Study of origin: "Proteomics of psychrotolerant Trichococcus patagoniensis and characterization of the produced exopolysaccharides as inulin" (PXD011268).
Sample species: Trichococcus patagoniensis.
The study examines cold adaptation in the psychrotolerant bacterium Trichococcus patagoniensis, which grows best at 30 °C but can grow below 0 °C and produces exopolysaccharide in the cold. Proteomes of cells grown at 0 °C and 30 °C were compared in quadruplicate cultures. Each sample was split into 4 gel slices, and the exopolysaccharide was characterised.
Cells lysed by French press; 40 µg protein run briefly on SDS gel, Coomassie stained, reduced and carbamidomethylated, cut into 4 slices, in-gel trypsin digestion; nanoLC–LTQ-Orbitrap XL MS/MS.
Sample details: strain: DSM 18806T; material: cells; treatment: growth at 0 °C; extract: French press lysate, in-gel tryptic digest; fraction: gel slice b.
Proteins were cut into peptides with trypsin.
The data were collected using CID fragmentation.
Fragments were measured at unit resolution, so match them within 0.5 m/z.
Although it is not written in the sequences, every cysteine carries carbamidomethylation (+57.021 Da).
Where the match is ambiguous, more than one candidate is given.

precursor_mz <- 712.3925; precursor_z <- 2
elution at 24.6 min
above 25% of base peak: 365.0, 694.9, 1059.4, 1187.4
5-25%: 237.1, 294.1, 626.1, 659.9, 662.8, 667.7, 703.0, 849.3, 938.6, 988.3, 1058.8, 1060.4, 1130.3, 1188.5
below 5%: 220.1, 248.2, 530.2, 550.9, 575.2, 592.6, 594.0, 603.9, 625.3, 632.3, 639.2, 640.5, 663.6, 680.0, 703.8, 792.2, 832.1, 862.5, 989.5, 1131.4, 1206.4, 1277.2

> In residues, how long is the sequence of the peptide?
Length: 15 residues.

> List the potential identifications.
#1 VHGAPLGAEGVAFAK (prob. 99%)

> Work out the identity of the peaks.
237.1: b2 | 294.1: b3 | 365.0: y3 or b4 | 632.3: b7 | 662.8: y14 2+ | 792.2: y8 | 849.3: y9 | 988.3: b11 | 1059.4: y11 | 1060.4: y11 13C | 1130.3: y12 | 1131.4: y12 13C | 1187.4: y13 | 1206.4: b13 | 1277.2: b14

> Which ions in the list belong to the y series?
y8, y9, y11, y12, y13 and y14.